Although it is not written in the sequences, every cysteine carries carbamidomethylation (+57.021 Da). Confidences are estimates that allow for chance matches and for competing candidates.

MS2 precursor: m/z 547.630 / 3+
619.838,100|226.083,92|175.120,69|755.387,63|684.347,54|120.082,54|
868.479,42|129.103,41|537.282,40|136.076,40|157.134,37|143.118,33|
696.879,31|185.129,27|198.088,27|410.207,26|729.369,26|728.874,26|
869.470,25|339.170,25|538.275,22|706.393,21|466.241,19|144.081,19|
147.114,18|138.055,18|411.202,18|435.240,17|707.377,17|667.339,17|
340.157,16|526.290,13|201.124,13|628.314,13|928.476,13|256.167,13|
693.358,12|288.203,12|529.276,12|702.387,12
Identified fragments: 619.838 y11²⁺ | 175.120 y1 | 684.347 y12-H2O²⁺ | 120.082 imm. F | 537.282 int(PGRPE) | 157.134 a2 | 696.879 y13-CH4SO²⁺ | 185.129 b2 | 729.369 y13²⁺ iso1 | 728.874 y13²⁺ | 526.290 p-CH4SO³⁺ | 256.167 b3 | 693.358 y12²⁺
Plausible peptides:
1. ALAM(ox)PGRPESPPVFR, probability 90%
Mods: oxidation on M4
Elemental formula: C73H117N21O20S
Share of listed intensity explained: 42%
Bond coverage: 4 of 14
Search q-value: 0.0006
Taxon: Homo sapiens
Observed mass: 1639.868 Da

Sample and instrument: Source species: Homo sapiens. Cleaved with trypsin. Recorded with HCD fragmentation (instrument: Q Exactive HF).